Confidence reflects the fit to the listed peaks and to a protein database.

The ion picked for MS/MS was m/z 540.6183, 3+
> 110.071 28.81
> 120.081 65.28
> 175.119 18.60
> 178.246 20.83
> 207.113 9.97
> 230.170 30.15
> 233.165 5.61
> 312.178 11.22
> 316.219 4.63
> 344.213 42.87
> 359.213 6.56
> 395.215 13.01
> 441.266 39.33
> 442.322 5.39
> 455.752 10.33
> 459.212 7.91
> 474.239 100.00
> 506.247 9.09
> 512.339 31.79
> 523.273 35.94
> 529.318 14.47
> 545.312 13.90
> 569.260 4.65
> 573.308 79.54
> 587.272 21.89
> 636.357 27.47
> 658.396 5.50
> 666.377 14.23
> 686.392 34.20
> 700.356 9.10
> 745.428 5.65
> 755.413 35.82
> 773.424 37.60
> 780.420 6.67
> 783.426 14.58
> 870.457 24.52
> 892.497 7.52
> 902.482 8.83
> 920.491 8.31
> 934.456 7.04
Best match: (tmt)-EDVLSFIQM(ox)HR
Confidence in the match: 99%
Mods: a TMT 6/10/11-plex tag on the N-terminus and oxidation on M9 | Elemental formula: C68[13C]4H115N18[15N]O21S | Calculated monoisotopic mass: 1618.8340 Da | Error: -0.6 ppm | Explained intensity: 76% | Cleavages seen: 10 of 10 | Organism: Homo sapiens
Peak identities:
110.071	Imm-H
120.081	Imm-F
175.119	y1
230.170	whole tag
312.178	y2
359.213	b1
395.215	y3-CH4SO
459.212	y3
474.239	b2
523.273	y4-CH4SO
545.312	a3
569.260	y4-H2O
573.308	b3
587.272	y4
636.357	y5-CH4SO
658.396	a4
686.392	b4
700.356	y5
745.428	a5
755.413	b5-H2O
773.424	b5
783.426	y6-CH4SO
870.457	y7-CH4SO
892.497	a6
902.482	b6-H2O
920.491	b6
934.456	y7

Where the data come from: Taxon: Homo sapiens. Sample details: material: secretome (cell culture supernatant). Digestion enzyme: trypsin. Mass spectrometer: Q Exactive.